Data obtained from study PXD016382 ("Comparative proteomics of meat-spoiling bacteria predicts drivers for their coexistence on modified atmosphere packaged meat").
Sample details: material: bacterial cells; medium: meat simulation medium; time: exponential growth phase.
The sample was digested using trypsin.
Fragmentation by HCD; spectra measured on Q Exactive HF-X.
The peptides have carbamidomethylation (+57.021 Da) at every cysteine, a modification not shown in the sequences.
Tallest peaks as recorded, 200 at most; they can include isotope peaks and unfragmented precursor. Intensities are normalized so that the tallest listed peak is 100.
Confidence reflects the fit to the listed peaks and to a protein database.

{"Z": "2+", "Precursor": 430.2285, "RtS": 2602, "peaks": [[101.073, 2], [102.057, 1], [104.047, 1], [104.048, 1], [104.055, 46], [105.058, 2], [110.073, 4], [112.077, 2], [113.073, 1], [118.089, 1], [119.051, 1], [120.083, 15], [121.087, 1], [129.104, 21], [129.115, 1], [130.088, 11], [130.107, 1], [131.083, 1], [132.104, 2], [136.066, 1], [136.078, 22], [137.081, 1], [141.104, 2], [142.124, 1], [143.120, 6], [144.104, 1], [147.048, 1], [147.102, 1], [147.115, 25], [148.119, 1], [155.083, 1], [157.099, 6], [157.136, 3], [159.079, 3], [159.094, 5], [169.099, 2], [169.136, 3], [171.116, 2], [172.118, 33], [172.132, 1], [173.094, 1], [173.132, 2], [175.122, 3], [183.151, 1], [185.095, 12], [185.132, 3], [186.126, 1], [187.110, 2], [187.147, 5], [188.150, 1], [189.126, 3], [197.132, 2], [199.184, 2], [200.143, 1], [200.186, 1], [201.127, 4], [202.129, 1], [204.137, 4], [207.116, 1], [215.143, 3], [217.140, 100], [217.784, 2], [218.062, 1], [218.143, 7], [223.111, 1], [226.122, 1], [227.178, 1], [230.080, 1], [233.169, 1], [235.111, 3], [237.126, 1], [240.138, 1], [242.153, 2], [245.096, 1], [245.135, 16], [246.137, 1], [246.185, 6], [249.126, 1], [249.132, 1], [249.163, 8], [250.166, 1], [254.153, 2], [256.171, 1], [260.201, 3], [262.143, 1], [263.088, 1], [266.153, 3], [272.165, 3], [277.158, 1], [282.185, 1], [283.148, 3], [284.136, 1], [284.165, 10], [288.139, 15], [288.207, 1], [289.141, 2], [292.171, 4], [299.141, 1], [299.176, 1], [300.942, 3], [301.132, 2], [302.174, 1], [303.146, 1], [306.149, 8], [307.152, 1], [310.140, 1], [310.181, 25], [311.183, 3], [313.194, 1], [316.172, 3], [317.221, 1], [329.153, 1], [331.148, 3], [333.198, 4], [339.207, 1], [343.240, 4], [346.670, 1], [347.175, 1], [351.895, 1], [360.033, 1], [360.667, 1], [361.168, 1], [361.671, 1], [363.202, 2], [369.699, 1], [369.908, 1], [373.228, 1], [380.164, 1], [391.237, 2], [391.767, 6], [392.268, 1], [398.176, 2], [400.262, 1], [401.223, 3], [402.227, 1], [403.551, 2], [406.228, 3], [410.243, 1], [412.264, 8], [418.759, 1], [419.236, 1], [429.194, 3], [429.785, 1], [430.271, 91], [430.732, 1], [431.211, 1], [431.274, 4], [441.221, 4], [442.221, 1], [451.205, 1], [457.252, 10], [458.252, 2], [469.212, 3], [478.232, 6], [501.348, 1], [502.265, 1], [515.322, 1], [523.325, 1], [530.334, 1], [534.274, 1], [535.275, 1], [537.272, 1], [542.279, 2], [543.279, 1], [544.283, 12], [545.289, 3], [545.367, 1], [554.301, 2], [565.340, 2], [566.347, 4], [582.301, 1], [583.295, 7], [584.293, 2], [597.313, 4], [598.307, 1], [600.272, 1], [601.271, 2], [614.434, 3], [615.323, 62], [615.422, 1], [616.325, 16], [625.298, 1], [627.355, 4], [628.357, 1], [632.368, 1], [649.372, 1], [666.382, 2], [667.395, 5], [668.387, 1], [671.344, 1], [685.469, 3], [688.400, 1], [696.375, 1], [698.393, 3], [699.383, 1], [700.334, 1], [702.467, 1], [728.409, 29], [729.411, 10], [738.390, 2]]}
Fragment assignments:
| m/z | ion |
|---|---|
| 147.115 | y1 +K |
| 310.181 | y2 +Y |
| 457.252 | y3 +F |
| 544.283 | y4 +S |
| 615.323 | y5 +A |
| 728.409 | y6 +L |
| 245.135 | b2 +ML |
| 316.172 | b3 +A |
| 129.104 | y1-18 |
| 130.088 | y1-17 |
| 292.171 | y2-18 |
| 597.313 | y5-18 |
| 217.140 | a2 |
| 131.083 | int. AS-28 |
| 157.136 | int. LA-28 |
| 159.079 | int. AS |
| 185.132 | int. LA |
| 207.116 | int. SF-28 |
| 235.111 | int. SF |
| 254.153 | int. LAS-18 |
| 272.165 | int. LAS |
| 288.139 | int. ASF-18 |
| 306.149 | int. ASF |
| 380.164 | int. SFY-18 |
| 398.176 | int. SFY |
| 419.236 | int. LASF |
| 469.212 | int. ASFY |
| 104.055 | Imm-M |
| 120.083 | Imm-F |
| 136.078 | Imm-Y |
| 105.058 | Imm-M isotope |
| 121.087 | Imm-F isotope |
| 130.107 | y1-18 isotope |
| 137.081 | Imm-Y isotope |
| 148.119 | y1 isotope |
| 218.143 | a2 isotope |
| 246.137 | b2 isotope |
| 289.141 | int. ASF-18 isotope |
| 307.152 | int. ASF isotope |
| 311.183 | y2 isotope |
| 458.252 | y3 isotope |
| 545.289 | y4 isotope |
| 616.325 | y5 isotope |
| 729.411 | y6 isotope |
Candidate: MLASFYK
Certainty: high, 99%
Chemical formula: C41H62N8O10S | Monoisotopic mass: 858.4310 Da | Precursor mass error: +13.3 ppm | Explained intensity: 54% | Bond coverage: 6 of 6 | Precursor neutral mass: 858.442 Da | Residues the ladder does not order: none